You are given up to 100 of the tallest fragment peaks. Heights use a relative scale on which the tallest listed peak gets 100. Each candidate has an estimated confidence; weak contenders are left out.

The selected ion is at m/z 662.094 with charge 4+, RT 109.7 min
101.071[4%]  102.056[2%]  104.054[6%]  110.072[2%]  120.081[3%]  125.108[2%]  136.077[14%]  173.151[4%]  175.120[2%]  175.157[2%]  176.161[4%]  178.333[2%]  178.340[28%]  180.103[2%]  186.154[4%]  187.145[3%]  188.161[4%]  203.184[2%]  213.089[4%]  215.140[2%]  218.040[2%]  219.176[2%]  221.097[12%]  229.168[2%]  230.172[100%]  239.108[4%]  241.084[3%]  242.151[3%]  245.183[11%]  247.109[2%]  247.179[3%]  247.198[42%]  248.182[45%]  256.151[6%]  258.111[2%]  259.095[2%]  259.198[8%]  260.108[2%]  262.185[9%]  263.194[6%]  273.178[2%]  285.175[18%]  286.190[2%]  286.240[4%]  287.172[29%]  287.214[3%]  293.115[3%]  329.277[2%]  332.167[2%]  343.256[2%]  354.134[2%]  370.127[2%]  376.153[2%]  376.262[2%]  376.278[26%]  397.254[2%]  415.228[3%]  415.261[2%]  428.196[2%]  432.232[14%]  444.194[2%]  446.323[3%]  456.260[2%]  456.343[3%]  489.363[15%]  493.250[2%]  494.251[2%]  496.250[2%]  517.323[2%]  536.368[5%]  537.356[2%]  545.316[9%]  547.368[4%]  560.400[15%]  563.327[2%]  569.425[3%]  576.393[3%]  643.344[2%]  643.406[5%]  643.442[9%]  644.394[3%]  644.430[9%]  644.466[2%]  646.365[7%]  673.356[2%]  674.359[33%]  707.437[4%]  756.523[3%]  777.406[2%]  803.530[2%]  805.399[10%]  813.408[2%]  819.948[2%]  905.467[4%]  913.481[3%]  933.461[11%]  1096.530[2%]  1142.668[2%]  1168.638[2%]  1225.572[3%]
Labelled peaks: 376.278 (y1 +K(+229.16)), 489.363 (y2 +L), 245.183 (y2^2), 560.400 (y3 +A), 707.437 (y4 +M(+15.99)), 432.232 (b2 +(+229.16)-SD), 545.316 (b3 +L), 674.359 (b4 +E), 805.399 (b5 +M), 933.461 (b6 +Q), 1096.530 (b7 +Y), 1225.572 (b8 +E), 643.442 (y4-CH4SO), 756.523 (y5-CH4SO), 1142.668 (y8-CH4SO), 517.323 (a3), 646.365 (a4), 777.406 (a5), 905.467 (a6), 332.167 (int(LM(+15.99)A)), 101.071 (Imm-Q), 102.056 (Imm-E), 104.054 (Imm-M), 136.077 (Imm-Y), 230.172 (tag ion)
Ranked matches:
  (+229.16)-SDLEMQYETLQEELM(+15.99)ALK(+229.16) (99%)
Mods: a TMT 6/10/11-plex tag on the N-terminus, oxidation on M15 and a TMT 6/10/11-plex tag on K18; Chemical formula: C109[13C]8H191N23[15N]2O39S2; Calculated monoisotopic mass: 2644.3382 Da; Intensity explained: 45%; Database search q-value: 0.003

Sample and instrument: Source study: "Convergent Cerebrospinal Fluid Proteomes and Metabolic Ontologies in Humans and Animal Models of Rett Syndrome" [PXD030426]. The study's record names Homo sapiens and Rattus norvegicus. Proteolysis: trypsin. Instrument: Orbitrap Fusion Lumos; fragmentation: HCD.